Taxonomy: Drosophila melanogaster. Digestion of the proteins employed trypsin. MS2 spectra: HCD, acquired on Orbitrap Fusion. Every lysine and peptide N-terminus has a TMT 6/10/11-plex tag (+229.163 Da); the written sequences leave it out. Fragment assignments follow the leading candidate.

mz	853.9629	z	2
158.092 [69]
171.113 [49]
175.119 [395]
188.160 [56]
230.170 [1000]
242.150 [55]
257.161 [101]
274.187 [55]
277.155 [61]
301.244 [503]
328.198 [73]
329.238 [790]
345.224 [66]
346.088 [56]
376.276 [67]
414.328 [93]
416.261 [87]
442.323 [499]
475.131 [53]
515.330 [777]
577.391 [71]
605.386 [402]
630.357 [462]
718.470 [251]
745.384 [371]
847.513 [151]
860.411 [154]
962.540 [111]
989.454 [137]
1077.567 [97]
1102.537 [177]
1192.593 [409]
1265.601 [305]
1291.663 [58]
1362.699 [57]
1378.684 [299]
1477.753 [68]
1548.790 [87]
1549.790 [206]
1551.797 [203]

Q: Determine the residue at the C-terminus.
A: Arginine [R].

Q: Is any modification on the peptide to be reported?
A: No modifications to list.

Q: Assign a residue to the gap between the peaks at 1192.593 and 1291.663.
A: Observed 99.070, residue mass 99.068, matched to valine (V).

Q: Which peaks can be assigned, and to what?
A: intact tag 230.17 | b1 329.24 | y5 515.33 | a1 301.24 | b2 442.32 | y6 630.36 | b8 1192.59 | b3 605.39 | y1 175.12 | y7 745.38 | y11 1265.60 | y12 1378.68 | b4 718.47 | y10 1102.54 | y8 860.41 | b5 847.51 | y9 989.45 | b6 962.54 | y2-NH3 257.16 | b7 1077.57 | a2 414.33 | y4 416.26 | y3-NH3 328.20 | a3 577.39 | y1-NH3 158.09 | y3 345.22 | internal IY 277.16 | b9 1291.66 | b10 1362.70 | internal DDD 346.09 | internal VAA 242.15 | y2 274.19 | internal EDDD 475.13 | internal VA 171.11

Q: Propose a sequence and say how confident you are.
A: VIYLEDDDVAAVR (prob. 0.99)

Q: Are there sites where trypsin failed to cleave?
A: There are none.

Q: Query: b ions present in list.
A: b1, b2, b3, b4, b5, b6, b7, b8, b9 and b10.

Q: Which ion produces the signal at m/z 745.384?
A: m/z 745.384 is y7: the last 7 residues (DDVAAVR), charge 1+.

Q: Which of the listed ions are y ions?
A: y1, y2, y3, y4, y5, y6, y7, y8, y9, y10, y11 and y12.